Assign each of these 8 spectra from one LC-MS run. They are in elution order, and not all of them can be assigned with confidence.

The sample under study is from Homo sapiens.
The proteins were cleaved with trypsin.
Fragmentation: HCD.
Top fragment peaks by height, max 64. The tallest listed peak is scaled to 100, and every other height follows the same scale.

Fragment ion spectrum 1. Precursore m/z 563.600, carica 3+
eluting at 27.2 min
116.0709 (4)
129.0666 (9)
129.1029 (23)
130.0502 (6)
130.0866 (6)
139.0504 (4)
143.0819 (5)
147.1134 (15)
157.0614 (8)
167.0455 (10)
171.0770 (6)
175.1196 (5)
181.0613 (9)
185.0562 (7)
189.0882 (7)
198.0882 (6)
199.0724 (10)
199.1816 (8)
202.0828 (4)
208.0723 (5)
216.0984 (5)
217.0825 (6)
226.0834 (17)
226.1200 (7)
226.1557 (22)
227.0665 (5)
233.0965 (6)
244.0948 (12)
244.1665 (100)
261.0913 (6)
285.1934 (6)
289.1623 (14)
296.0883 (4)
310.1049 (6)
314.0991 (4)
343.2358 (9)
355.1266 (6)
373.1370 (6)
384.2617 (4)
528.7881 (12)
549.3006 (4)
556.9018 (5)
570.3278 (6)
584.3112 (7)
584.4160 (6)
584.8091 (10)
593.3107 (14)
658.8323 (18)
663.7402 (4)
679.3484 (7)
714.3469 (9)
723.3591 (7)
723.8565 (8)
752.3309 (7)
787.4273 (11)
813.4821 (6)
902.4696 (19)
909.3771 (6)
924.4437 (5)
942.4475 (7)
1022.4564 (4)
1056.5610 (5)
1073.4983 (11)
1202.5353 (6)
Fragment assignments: y1 at 147.1134, y2 at 244.1665, y3 at 343.2358, y5 at 584.4160, y7 at 813.4821, y9++ at 528.7881, y10++ at 593.3107, y11++ at 658.8323, y12++ at 723.3591, b1 at 157.0614, b2 at 244.0948, b3 at 373.1370, y1-H2O at 129.1029, y1-NH3 at 130.0866, y2-H2O at 226.1557, y10-H2O++ at 584.3112, y12-H2O++ at 714.3469, b2-H2O at 226.0834, b2-NH3 at 227.0665, b3-H2O at 355.1266, a1 at 129.0666, a2 at 216.0984, internal SE-CO at 189.0882, internal SE-H2O at 199.0724, internal SE at 217.0825, internal EM-CO at 233.0965, internal EM at 261.0913, y10-H2O++ iso1 at 584.8091, y12++ iso1 at 723.8565
Candidates, best first:
#1 [+42.0106]-NSEMENENDKIVPK, probability 99%
Chemical formula: C69H113N19O28S; Species: Homo sapiens

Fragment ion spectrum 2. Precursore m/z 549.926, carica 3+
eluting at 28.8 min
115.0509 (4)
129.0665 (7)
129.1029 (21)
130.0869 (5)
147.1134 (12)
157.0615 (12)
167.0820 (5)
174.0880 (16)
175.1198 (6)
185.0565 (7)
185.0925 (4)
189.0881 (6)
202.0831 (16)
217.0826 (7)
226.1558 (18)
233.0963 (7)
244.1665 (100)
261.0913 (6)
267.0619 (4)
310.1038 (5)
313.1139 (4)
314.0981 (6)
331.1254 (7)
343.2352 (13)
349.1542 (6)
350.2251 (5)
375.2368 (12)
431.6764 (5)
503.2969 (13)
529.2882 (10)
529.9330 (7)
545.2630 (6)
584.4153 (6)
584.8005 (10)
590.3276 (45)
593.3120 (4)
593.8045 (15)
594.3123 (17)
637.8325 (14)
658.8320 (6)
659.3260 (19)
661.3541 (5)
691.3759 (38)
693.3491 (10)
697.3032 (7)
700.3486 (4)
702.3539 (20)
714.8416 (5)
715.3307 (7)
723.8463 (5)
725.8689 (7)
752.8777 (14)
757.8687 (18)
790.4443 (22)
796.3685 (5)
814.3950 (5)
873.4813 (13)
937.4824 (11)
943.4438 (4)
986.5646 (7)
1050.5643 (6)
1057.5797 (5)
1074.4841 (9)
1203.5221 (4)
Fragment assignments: y1 at 147.1134, y2 at 244.1665, y3 at 343.2352, y5 at 584.4153, y6++ at 350.2251, y10++ at 593.8045, y11++ at 659.3260, y12++ at 723.8463, b2 at 202.0831, b3 at 331.1254, y1-H2O at 129.1029, y1-NH3 at 130.0869, y2-H2O at 226.1558, y10-H2O++ at 584.8005, y12-H2O++ at 714.8416, y12-NH3++ at 715.3307, b2-NH3 at 185.0565, b3-H2O at 313.1139, b3-NH3 at 314.0981, a2 at 174.0880
Candidates, best first:
#1 NSEMENEN[+0.9840]DKIVPK, probability 55%
#2 NSEMEN[+0.9840]ENDKIVPK, probability 45%
Positional isomers that this scan does not fully resolve.
Species: Homo sapiens

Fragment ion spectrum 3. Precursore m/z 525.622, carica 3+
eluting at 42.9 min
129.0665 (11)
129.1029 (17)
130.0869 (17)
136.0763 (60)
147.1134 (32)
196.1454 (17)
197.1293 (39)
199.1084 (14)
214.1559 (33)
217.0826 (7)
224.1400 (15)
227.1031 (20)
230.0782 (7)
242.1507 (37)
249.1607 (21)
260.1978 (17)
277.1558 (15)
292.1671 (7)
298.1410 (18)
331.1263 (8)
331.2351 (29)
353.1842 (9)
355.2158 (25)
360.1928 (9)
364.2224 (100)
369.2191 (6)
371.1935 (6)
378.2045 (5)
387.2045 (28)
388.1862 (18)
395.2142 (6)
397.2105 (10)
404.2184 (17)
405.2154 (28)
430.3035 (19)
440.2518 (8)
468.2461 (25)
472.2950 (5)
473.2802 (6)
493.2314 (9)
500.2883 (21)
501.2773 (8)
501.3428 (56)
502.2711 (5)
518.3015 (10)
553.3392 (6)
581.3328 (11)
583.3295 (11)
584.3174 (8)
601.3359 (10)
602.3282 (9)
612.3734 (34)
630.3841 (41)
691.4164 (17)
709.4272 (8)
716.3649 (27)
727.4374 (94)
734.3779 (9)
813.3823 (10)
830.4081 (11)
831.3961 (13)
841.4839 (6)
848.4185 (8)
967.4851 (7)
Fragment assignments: y1 at 147.1134, y2 at 260.1978, y3 at 331.2351, y4 at 430.3035, y5 at 501.3428, y6 at 630.3841, y7 at 727.4374, y7++ at 364.2224, y8 at 841.4839, b2 at 242.1507, b3 at 405.2154, b4 at 518.3015, b6 at 734.3779, b7 at 848.4185, y1-H2O at 129.1029, y1-NH3 at 130.0869, y6-H2O at 612.3734, y7-H2O at 709.4272, y7-H2O++ at 355.2158, b2-H2O at 224.1400, b3-H2O at 387.2045, b3-NH3 at 388.1862, b4-H2O at 500.2883, b4-NH3 at 501.2773, b5-H2O at 601.3359, b6-H2O at 716.3649, b7-H2O at 830.4081, b7-NH3 at 831.3961, a2 at 214.1559, internal PE-CO at 199.1084, internal TD at 217.0826, internal PE at 227.1031, internal DN at 230.0782, internal IY-CO at 249.1607, internal IY at 277.1558, internal PEA at 298.1410, internal TDN at 331.1263, internal YLT-H2O at 360.1928, internal EAVA at 371.1935, internal YLT at 378.2045, internal PEAV at 397.2105, internal PEAVA at 468.2461, internal YLTD at 493.2314, internal PEAVAI at 581.3328, imm. Y at 136.0763
Candidates, best first:
#1 QIYLTDNPEAVAIK, probability 99%
Chemical formula: C71H115N17O23; Species: Homo sapiens

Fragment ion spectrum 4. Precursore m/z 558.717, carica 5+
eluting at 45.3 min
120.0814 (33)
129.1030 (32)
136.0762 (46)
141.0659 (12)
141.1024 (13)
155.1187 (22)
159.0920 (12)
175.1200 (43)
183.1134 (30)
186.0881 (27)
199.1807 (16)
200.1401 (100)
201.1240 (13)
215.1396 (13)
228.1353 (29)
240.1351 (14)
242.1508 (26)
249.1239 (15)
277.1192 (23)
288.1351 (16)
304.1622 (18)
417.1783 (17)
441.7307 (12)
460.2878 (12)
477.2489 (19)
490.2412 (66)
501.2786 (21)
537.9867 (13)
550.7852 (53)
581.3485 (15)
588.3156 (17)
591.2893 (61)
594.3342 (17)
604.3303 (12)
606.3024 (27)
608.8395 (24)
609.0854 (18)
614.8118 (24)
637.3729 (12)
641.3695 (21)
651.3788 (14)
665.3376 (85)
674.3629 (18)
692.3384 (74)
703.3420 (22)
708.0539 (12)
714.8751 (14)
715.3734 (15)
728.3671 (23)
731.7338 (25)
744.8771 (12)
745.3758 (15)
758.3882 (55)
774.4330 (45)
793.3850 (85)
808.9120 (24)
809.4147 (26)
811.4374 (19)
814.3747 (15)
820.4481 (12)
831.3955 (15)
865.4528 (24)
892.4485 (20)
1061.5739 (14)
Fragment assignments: y1 at 175.1200, y2 at 304.1622, y3 at 490.2412, y4 at 591.2893, y5 at 692.3384, y6 at 793.3850, y7 at 892.4485, y18++ at 1061.5739, y18+++ at 708.0539, y19+++ at 731.7338, y20+++ at 774.4330, b2 at 228.1353, b6-NH3 at 651.3788, a2 at 200.1401, internal TWE at 417.1783, imm. Y at 136.0762, imm. W at 159.0920
Candidates, best first:
#1 NLIQKAGYLNLRNKTGLVTTTWER, probability 90%
Chemical formula: C124H205N37O36; Species: Homo sapiens

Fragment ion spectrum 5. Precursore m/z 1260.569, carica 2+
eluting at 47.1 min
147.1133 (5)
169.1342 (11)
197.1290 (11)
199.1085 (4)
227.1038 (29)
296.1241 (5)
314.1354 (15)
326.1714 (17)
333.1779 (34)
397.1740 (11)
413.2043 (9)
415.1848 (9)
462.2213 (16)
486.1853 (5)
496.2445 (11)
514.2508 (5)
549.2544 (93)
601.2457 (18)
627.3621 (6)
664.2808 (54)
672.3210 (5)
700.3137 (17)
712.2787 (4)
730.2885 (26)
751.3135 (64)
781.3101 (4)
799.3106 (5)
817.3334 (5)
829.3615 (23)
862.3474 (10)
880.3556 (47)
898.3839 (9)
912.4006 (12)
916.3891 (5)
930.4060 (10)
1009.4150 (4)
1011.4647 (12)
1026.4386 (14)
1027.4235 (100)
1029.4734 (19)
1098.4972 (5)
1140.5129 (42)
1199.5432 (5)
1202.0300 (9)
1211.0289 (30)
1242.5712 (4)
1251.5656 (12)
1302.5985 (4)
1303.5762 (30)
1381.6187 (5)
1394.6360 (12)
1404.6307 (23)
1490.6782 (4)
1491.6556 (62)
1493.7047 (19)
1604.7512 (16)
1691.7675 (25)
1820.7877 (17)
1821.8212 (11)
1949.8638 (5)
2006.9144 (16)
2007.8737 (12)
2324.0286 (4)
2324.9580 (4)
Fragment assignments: y1 at 147.1133, y3 at 333.1779, y4 at 462.2213, y5 at 549.2544, y6 at 664.2808, y7 at 751.3135, y8 at 880.3556, y9 at 1027.4235, y10 at 1140.5129, y11 at 1303.5762, y12 at 1404.6307, y13 at 1491.6556, y14 at 1604.7512, y15 at 1691.7675, y17 at 1949.8638, y21 at 2324.0286, y22++ at 1211.0289, b2 at 197.1290, b3 at 326.1714, b4 at 413.2043, b5 at 514.2508, b7 at 700.3137, b8 at 829.3615, b9 at 916.3891, b10 at 1029.4734, b14 at 1493.7047, y8-H2O at 862.3474, y9-H2O at 1009.4150, y22-H2O++ at 1202.0300, b5-H2O at 496.2445, b9-H2O at 898.3839, b10-H2O at 1011.4647, b11-H2O at 1098.4972, b12-H2O at 1199.5432, a2 at 169.1342, a7 at 672.3210, precursor-H2O++ at 1251.5656, internal PE-CO at 199.1085, internal PE at 227.1038, internal PES-H2O at 296.1241, internal PES at 314.1354, internal PEST at 415.1848, internal PESTGE at 601.2457
Candidates, best first:
#1 VPESTGEESLSTYIFESN[+0.9840]SEGEK, probability 99%
Chemical formula: C107H162N24O46; Species: Homo sapiens

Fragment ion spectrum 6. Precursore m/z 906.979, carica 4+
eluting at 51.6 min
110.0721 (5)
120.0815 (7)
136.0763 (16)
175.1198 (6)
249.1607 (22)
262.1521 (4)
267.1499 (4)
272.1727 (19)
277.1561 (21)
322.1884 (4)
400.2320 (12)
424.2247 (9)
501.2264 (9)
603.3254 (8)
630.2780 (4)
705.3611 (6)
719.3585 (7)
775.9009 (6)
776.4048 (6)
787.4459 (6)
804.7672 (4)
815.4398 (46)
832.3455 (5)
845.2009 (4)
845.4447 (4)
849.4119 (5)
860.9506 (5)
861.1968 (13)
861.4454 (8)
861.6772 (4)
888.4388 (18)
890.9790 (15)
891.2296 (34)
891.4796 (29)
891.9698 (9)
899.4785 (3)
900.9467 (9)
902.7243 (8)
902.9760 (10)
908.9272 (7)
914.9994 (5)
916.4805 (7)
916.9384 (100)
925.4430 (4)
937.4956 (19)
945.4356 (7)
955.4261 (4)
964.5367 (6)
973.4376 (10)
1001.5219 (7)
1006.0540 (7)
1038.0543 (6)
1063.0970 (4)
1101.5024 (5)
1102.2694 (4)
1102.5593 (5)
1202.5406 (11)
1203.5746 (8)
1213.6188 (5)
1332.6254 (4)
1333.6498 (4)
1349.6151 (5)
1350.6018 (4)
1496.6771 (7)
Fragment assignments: y1 at 175.1198, y2 at 262.1521, y7 at 815.4398, y16++ at 914.9994, y17++ at 964.5367, y18++ at 1038.0543, y21+++ at 804.7672, y29++++ at 860.9506, b3 at 322.1884, b10 at 1213.6188, b12++ at 719.3585, b13++ at 775.9009, b14++ at 849.4119, b22+++ at 861.4454, b24+++ at 937.4956, y18-CH4SO++ at 1006.0540, precursor-CH4SO++++ at 890.9790, precursor-NH3++++ at 902.7243, imm. H at 110.0721, imm. F at 120.0815, b13++ iso1 at 776.4048, y29++++ iso1 at 861.1968, precursor-CH4SO++++ iso1 at 891.2296, precursor-CH4SO++++ iso2 at 891.4796, precursor-NH3++++ iso1 at 902.9760
Candidates, best first:
#1 AIHNIFRMTESHLM[+15.9949]VTSQSLRLIDPQTQVSR, probability 90%
Chemical formula: C155H258N48O48S2; Species: Homo sapiens

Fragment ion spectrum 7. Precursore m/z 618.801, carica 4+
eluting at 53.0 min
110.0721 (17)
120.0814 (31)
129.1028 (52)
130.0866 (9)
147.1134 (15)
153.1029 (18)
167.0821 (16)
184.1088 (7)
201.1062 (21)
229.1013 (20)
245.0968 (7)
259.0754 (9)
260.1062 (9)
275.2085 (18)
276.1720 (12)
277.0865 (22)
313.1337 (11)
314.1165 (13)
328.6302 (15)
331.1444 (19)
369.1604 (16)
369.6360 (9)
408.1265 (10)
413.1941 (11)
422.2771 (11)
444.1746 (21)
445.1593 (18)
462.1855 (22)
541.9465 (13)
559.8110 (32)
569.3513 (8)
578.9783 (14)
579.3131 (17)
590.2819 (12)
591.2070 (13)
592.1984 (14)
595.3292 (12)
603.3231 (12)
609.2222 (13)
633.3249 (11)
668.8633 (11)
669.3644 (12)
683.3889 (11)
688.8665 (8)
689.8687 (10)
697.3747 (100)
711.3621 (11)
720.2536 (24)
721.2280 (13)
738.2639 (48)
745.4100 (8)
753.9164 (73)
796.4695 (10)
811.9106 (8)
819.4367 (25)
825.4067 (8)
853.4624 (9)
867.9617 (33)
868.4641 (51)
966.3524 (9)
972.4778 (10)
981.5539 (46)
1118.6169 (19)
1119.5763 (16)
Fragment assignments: y1 at 147.1134, y2 at 275.2085, y3 at 422.2771, y4 at 569.3513, y5 at 683.3889, y6 at 796.4695, y8 at 981.5539, y9 at 1118.6169, y9++ at 559.8110, y10++ at 595.3292, y11++ at 668.8633, y12++ at 697.3747, y13++ at 753.9164, y14++ at 819.4367, y15++ at 867.9617, y15+++ at 578.9783, b2 at 260.1062, b3 at 331.1444, b4 at 462.1855, b5 at 609.2222, b6 at 738.2639, b8 at 966.3524, y1-H2O at 129.1028, y1-NH3 at 130.0866, y12-NH3++ at 688.8665, y13-NH3++ at 745.4100, b3-H2O at 313.1337, b3-NH3 at 314.1165, b4-H2O at 444.1746, b4-NH3 at 445.1593, b5-H2O at 591.2070, b5-NH3 at 592.1984, b6-H2O at 720.2536, internal PM-CO at 201.1062, internal PM at 229.1013, internal M[+15.9949]E-H2O at 259.0754, internal FK at 276.1720, internal M[+15.9949]E at 277.0865, internal MM[+15.9949]E at 408.1265, internal GFAH at 413.1941, imm. H at 110.0721, imm. F at 120.0814, y15+++ iso1 at 579.3131, y11++ iso1 at 669.3644, y15++ iso1 at 868.4641
Candidates, best first:
#1 QMAMM[+15.9949]EPMIGFAHGQINFFKK, probability 99%
Chemical formula: C111H170N28O28S4; Species: Homo sapiens

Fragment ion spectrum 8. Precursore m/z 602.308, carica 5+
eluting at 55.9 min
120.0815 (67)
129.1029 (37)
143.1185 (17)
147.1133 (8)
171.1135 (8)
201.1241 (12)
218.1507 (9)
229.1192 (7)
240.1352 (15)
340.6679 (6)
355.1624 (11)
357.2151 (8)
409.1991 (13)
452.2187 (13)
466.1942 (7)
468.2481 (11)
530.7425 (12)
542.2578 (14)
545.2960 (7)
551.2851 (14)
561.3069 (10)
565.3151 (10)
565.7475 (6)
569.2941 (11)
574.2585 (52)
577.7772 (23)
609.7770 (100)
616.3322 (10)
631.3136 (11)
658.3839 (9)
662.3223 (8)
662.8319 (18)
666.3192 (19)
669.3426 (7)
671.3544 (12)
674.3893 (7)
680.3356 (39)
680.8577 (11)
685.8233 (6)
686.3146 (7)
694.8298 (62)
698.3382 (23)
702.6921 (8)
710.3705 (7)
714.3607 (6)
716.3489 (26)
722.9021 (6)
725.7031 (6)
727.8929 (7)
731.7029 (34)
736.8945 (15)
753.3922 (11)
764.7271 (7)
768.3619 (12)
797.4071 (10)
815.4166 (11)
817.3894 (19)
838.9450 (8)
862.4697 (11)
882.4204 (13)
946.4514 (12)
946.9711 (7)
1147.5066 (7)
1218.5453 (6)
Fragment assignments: y1 at 147.1133, y2 at 218.1507, y4 at 452.2187, y6 at 680.3356, y6++ at 340.6679, y7 at 817.3894, y7++ at 409.1991, y9++ at 530.7425, y10 at 1147.5066, y10++ at 574.2585, y11 at 1218.5453, y11++ at 609.7770, y12++ at 666.3192, y13++ at 694.8298, y14++ at 768.3619, y16++ at 882.4204, y17+++ at 631.3136, y19+++ at 702.6921, y20+++ at 731.7029, y21+++ at 764.7271, b6 at 716.3489, b7 at 815.4166, b13++ at 736.8945, b15++ at 838.9450, y1-H2O at 129.1029, y2-NH3 at 201.1241, y6-CH4SO at 616.3322, y6-H2O at 662.3223, y7-CH4SO at 753.3922, y10-CH4SO++ at 542.2578, y10-NH3++ at 565.7475, y11-CH4SO++ at 577.7772, y13-CH4SO++ at 662.8319, y13-H2O++ at 685.8233, y13-NH3++ at 686.3146, b2-H2O at 240.1352, b3-H2O at 355.1624, b4-H2O at 468.2481, b5-H2O at 569.2941, b6-H2O at 698.3382, b7-H2O at 797.4071, b12-H2O++ at 671.3544, b13-H2O++ at 727.8929, internal GL-CO at 143.1185, internal GL at 171.1135, internal DL at 229.1192, internal KDL at 357.2151, imm. F at 120.0815
Candidates, best first:
#1 EKDLTEVSTLKDLFGLASNEHDLSM[+15.9949]AK, probability 99%
Chemical formula: C129H211N33O47S; Species: Homo sapiens